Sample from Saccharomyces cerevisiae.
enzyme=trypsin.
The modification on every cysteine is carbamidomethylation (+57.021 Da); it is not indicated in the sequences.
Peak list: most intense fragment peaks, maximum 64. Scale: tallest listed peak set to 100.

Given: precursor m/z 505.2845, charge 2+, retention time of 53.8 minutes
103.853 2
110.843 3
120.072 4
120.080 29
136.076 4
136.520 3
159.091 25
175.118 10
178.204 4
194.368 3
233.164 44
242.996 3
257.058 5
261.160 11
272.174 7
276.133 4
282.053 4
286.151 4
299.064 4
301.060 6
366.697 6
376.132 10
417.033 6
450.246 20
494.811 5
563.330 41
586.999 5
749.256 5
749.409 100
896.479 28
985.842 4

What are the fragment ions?
175.118 [y1+ +R], 450.246 [y3+ +FQ], 563.330 [y4+ +L], 749.409 [y5+ +W], 896.479 [y6+ +F], 261.160 [b2+ +IF], 286.151 [y2-NH3+], 366.697 [y5-NH3++], 233.164 [a2+], 276.133 [internal FQ], 120.080 [imm. F], 159.091 [imm. W]

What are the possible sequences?
IFWLFQR
Match probability: 0.99